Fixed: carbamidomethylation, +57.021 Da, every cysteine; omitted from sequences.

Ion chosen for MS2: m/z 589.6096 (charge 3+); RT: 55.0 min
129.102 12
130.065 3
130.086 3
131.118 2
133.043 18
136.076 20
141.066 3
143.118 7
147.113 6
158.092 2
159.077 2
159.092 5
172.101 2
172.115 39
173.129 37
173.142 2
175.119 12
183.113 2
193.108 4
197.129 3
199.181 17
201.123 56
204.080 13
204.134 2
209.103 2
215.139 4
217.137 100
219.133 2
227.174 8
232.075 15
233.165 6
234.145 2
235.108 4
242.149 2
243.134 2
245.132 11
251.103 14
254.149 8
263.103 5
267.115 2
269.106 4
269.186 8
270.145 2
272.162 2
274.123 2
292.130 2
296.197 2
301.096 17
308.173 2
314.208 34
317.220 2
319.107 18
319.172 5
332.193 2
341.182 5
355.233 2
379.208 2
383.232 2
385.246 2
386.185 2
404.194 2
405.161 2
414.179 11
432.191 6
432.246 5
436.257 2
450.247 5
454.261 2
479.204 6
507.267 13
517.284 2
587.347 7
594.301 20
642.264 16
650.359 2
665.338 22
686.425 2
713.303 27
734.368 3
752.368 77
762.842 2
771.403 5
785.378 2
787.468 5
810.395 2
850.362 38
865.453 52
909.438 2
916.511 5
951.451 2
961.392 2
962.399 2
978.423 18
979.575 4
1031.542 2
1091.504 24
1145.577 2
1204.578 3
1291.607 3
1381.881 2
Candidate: MICASILQHAYCGSR [near certain]
Mods: only the fixed ones
Elemental formula: C73H119N23O22S3
Calculated monoisotopic mass: 1765.8062 Da
Precursor error: +0.4 ppm
Backbone bonds with an ion: 12 of 14
Neutral mass: 1765.807 Da
Residues the ladder does not order: M1-I2, G13-S14
Fragment ions: 133.043 [imm(C(cam))]; 136.076 [imm(Y)]; 158.092 [y1-NH3]; 175.119 [y1]; 217.137 [a2]; 245.132 [b2]; 254.149 [internal ASI-H2O]; 272.162 [internal ASI]; 301.096 [internal CAS-H2O]; 319.107 [internal CAS]; 319.172 [y3]; 355.233 [internal ILQ]; 379.208 [internal LQH]; 385.246 [internal ASIL]; 405.161 [b3]; 432.191 [internal ICAS]; 479.204 [y4]; 642.264 [y5]; 713.303 [y6]; 850.362 [y7]; 961.392 [y8-NH3]; 962.399 [y8-NH3+i]; 978.423 [y8]; 1091.504 [y9]; 1204.578 [y10]; 1291.607 [y11]
Another precursor seems to contribute: SLIISASGGAFR [z=2] - 201.123 [b2]; 314.208 [b3]; 450.247 [y4]; 507.267 [y5]; 594.301 [y6]; 665.338 [y7]; 752.368 [y8]; 865.453 [y9]

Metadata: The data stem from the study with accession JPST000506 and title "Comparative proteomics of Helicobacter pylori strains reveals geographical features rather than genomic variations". Recorded for this sample: organism: Helicobacter pylori. The peptides come from proteins digested with trypsin.